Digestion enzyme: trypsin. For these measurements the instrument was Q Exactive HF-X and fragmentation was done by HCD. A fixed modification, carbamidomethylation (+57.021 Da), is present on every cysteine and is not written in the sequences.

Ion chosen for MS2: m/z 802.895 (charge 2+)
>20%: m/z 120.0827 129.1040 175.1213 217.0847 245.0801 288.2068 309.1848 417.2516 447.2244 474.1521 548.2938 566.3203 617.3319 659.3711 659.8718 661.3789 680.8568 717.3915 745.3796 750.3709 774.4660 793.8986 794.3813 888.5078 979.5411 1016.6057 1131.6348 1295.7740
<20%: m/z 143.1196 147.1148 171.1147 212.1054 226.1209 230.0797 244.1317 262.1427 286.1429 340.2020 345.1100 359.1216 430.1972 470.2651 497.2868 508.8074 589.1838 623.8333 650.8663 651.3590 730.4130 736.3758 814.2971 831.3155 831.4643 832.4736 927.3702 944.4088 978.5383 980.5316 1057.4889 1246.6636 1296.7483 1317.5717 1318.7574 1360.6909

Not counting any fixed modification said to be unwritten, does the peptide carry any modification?
No modifications to list.

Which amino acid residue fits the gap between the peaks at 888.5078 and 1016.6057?
A difference of 128.0979 is observed; it matches lysine (K), residue mass 128.0950.

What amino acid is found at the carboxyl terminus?
Arginine [R].

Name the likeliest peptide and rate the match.
DENDDKNIIMEIR
ID confidence: very strong

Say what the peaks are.
175.1213 = y1 | 217.0847 = a2 | 230.0797 = int ND | 244.1317 = int DK | 245.0801 = b2 | 288.2068 = y2 | 345.1100 = int NDD | 359.1216 = b3 | 417.2516 = y3 | 474.1521 = b4 | 508.8074 = y8 2+ | 548.2938 = y4 | 566.3203 = y9 2+ | 589.1838 = b5 | 623.8333 = y10 2+ | 661.3789 = y5 | 680.8568 = y11 2+ | 736.3758 = y12-H2O 2+ | 745.3796 = y12 2+ | 774.4660 = y6 | 794.3813 = parent-NH3 2+ | 814.2971 = b7-NH3 | 831.3155 = b7 | 888.5078 = y7 | 944.4088 = b8 | 1016.6057 = y8 | 1057.4889 = b9 | 1131.6348 = y9 | 1246.6636 = y10 | 1317.5717 = b11

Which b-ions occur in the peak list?
b2, b3, b4, b5, b7, b8, b9 and b11.

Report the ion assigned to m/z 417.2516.
The signal at m/z 417.2516 is annotated y3: the last 3 residues (EIR), charge 1+.

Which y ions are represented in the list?
y1, y2, y3, y4, y5, y6, y7, y8, y9, y10, y11 and y12.

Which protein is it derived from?
Peptide chain release factor 1 (prfA, A0A2R7ZYJ0, Carnobacterium divergens), residues 103 to 115; the same sequence is also encoded elsewhere (other genes: 1).